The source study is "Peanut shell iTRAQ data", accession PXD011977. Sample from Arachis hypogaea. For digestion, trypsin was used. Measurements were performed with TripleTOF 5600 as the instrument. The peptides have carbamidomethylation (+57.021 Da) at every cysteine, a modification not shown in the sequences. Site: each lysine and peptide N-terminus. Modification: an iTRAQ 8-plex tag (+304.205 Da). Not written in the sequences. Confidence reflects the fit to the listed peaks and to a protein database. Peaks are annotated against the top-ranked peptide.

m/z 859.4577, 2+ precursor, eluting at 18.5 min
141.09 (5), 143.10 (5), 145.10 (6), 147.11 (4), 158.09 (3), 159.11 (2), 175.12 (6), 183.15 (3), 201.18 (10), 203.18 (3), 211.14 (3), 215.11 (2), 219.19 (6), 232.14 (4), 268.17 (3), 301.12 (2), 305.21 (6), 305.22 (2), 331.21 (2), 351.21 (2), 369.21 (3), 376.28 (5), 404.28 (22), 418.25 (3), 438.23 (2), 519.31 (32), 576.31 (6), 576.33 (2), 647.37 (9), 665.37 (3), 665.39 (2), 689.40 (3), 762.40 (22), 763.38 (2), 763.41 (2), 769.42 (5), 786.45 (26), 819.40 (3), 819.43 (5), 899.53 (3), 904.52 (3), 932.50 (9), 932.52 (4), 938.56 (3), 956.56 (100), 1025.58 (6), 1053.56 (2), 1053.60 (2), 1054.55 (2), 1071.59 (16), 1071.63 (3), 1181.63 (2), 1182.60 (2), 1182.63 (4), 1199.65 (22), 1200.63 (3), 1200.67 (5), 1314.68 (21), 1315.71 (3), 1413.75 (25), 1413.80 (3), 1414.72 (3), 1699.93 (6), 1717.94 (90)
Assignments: 175.12 y_1 +R, 232.14 y_2 +G, 331.21 y_3 +V, 418.25 y_4 +S, 576.31 y_6 +GT, 689.40 y_7 +L, 786.45 y_8 +P, 899.53 y_9 +L, 956.56 y_10 +G, 1071.59 y_11 +N[Deamidated], 1314.68 y_13 +DQ, 404.28 b_1 +V, 519.31 b_2 +D, 647.37 b_3 +Q, 762.40 b_4 +N[Deamidated], 819.43 b_5 +G, 932.50 b_6 +L, 1199.65 b_9 +PLG, 158.09 y_1-17, 215.11 y_2-17, 769.42 y_8-17, 1053.56 y_11-18, 1054.55 y_11-17, 1182.60 y_12-17, 1181.63 b_9-18, 1182.63 b_9-17, 376.28 a_1, 1717.94 precursor, 183.15 internal LP-28, 211.14 internal LP, 268.17 internal GLP, 369.21 internal PLGT
Possible peptides:
- VDQN[Deamidated]GLPLGTSVGR | firm
Mods: deamidation on N4; Theoretical neutral mass: 1716.9313 Da; Intensity explained: 76%; Measured neutral mass: 1716.901 Da; Residues whose order the peaks leave open: none